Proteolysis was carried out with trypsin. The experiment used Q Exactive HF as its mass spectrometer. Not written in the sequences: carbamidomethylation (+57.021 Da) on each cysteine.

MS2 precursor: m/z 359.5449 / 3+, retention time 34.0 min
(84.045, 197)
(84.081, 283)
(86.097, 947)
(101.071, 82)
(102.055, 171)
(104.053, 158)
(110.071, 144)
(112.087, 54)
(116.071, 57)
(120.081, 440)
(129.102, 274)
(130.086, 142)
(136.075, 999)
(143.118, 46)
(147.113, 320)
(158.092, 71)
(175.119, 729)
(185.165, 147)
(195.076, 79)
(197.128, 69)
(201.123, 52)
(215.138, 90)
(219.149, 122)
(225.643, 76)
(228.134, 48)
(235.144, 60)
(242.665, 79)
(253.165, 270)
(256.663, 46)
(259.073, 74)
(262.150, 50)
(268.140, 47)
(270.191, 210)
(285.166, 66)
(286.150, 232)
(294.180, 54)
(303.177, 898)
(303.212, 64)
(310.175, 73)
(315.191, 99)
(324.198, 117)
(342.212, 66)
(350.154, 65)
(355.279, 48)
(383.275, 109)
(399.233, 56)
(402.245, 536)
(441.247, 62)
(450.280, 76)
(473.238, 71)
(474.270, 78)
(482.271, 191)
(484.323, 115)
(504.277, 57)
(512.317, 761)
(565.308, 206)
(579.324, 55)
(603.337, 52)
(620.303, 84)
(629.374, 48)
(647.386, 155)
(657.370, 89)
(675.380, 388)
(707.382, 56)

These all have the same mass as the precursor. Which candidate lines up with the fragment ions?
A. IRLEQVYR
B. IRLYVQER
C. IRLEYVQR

Select C (IRLEYVQR).

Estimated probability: 99%
Interpreted peaks:
E-H2O immonium	84.05
L/I immonium	86.10
Q immonium	101.07
E immonium	102.06
R-NH3 immonium	112.09
Y immonium	136.08
y1-NH3	158.09
y1	175.12
internal VQ	228.13
b2-NH3	253.17
b4 2+	256.66
b2	270.19
y2-H2O	285.17
y2-NH3	286.15
y2	303.18
a3	355.28
b3	383.28
internal RLE	399.23
y3	402.25
y7 2+	482.27
a4	484.32
b4	512.32
y4	565.31
a5	647.39
b5-H2O	657.37
b5	675.38